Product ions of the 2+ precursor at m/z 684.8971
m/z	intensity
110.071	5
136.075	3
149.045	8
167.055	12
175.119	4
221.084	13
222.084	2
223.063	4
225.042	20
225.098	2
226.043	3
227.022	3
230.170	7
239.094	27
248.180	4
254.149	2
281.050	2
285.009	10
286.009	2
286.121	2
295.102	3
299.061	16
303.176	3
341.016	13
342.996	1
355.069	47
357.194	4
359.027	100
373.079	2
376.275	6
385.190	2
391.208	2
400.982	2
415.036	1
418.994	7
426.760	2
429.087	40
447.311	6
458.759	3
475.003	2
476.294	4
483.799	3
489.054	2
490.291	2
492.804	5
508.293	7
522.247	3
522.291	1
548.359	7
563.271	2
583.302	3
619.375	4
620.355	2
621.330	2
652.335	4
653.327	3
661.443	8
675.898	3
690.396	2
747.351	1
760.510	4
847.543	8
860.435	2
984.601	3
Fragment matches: 376.275: y1, 447.311: y2, 548.359: y3, 661.443: y4, 760.510: y5, 847.543: y6, 984.601: y7, 492.804: y7(2+), 619.375: y10(2+), 286.121: b3, 385.190: b4, 522.247: b5, 483.799: y7-18(2+), 357.194: a4, 110.071: H immonium, 230.170: whole tag
Call: MPGVHSVLTAK(+229.16)
Probability: 0.90
Could also be: none
Mods: a TMT 6/10/11-plex tag on K11
Error: -0.1 ppm
Share of listed intensity explained: 16%
Backbone bonds with an ion: 9 of 10
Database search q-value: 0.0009
Precursor neutral mass: 1367.780 Da
Order not fixed by the main ion series: P2-G3

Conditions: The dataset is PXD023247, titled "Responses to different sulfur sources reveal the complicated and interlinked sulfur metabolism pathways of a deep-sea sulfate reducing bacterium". Species: Oceanidesulfovibrio marinus. Conditions of this sample: run type: fraction series; strain: CS1; material: cells. Enzyme used for proteolysis: trypsin. The mass spectrometer used was Q Exactive Plus, with HCD as the fragmentation method.